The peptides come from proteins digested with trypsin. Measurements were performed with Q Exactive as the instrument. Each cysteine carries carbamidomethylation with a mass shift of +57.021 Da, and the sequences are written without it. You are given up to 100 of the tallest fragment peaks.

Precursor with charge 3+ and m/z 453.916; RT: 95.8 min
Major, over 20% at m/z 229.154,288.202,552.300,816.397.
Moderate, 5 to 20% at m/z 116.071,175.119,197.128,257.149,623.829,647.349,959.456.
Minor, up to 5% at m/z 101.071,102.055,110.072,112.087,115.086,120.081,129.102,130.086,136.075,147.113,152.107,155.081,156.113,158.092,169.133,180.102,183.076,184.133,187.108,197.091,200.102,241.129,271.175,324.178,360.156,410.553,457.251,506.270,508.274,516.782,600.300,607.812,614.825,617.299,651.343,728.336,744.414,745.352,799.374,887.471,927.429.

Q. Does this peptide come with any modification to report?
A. Yes, methylation on E2.

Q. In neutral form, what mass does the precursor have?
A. Result 1358.726 Da; calc: (m/z − 1.00728) × 3.

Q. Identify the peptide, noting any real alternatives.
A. LE(+14.02)AQTRPFDIR
P(correct): 90%
Not ruled out: -

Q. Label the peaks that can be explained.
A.
immonium Q: 101.071
immonium R-NH3: 112.087
immonium F: 120.081
y1-NH3: 158.092
y1: 175.119
int(AQ): 200.102
a2: 229.154
b2: 257.149
y2-NH3: 271.175
y2: 288.202
y5²⁺: 324.178
int(PFD): 360.156
int(AQTR): 457.251
y8²⁺: 516.782
y9²⁺: 552.300
y10-H2O²⁺: 614.825
y10²⁺: 623.829
y5: 647.349
y7-NH3: 887.471

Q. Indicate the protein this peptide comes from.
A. Myosin-6 (MYH6, P13533, Homo sapiens), residues 24 to 34 (shared; other genes: 1).